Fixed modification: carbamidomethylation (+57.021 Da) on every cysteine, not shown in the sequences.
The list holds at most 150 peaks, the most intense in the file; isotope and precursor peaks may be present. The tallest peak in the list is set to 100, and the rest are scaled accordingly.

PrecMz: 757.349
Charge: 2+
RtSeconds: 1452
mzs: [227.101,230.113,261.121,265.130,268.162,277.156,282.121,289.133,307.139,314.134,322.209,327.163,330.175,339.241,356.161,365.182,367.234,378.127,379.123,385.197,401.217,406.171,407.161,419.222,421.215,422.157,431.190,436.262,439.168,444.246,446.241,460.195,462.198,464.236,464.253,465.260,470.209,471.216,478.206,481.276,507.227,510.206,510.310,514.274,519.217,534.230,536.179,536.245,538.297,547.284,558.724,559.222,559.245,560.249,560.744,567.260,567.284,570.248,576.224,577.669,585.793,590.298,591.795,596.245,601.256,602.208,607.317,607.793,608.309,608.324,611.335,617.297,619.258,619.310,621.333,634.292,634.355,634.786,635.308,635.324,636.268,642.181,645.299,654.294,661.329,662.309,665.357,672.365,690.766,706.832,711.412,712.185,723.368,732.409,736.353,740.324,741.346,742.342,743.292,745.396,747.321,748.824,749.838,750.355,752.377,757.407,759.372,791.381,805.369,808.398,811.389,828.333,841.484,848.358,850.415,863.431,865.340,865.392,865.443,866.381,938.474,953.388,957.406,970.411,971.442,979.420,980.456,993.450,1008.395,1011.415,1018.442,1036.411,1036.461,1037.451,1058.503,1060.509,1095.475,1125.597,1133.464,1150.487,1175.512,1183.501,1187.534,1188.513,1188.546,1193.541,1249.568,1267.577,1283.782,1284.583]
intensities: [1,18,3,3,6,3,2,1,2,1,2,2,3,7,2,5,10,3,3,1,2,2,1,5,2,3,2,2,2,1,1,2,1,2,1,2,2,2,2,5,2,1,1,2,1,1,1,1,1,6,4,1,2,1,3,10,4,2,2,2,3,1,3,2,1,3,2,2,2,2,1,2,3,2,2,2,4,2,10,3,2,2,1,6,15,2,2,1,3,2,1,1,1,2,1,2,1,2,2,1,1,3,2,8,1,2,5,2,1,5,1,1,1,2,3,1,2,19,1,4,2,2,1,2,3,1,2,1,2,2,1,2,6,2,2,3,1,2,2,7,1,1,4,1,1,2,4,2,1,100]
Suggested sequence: TQPESYFNQSQGK (0.99)
Modified residues: none
Monoisotopic mass: 1512.6845 Da
Cleavages seen: 9 of 12
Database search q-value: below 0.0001
From protein: N-acetyl-glucosamine/N-acetyl-chitin oligosaccharide outer membrane transporter nagA (nagA, A0A0H3C6W8)
Position in protein: 723-735
Taxon: Caulobacter vibrioides
Order not fixed by the main ion series: S10-K13
Fragment ions:
  419.222 y4
  547.284 y5
  661.329 y6
  808.398 y7
  971.442 y8
  1058.503 y9
  1187.534 y10
  1284.583 y11
  706.832 y12++
  230.113 b2
  327.163 b3
  1095.475 b9
  401.217 y4-H2O
  791.381 y7-NH3
  1267.577 y11-NH3
  634.292 y11-NH3++
  748.824 precursor-NH3++
  314.134 PES internal
  1188.546 y10 13C

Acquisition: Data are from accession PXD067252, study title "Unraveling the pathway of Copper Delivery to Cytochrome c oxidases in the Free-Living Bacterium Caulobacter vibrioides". Organism(s): Caulobacter vibrioides NA1000. Sample details: strain: NA1000; material: whole cells. The digest was prepared with trypsin. Which instrument? timsTOF Pro.